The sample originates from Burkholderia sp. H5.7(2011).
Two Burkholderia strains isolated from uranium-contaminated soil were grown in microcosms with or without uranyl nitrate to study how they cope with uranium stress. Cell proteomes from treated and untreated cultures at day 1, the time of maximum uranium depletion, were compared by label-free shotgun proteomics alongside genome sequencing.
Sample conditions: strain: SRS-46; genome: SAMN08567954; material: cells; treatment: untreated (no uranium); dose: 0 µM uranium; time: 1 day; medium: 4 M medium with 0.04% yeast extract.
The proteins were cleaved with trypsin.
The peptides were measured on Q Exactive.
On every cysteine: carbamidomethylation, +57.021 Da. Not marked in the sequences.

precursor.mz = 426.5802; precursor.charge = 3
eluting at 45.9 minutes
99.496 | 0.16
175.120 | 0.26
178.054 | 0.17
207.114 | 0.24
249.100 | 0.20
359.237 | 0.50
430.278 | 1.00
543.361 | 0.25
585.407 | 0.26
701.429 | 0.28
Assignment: AYTGALSALAALR [high, 90%]
Mods: none
Molecular formula: C57H96N16O17
Calculated monoisotopic mass: 1276.7139 Da
Error: +3.8 ppm
Intensity explained: 76%
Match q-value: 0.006
Order not shown by the fragments: A1-L6, S7-A8, A11-L12
Interpreted peaks:
m/z 175.120: y_1
m/z 207.114: a_2
m/z 359.237: y_3
m/z 430.278: y_4
m/z 543.361: y_5
m/z 701.429: y_7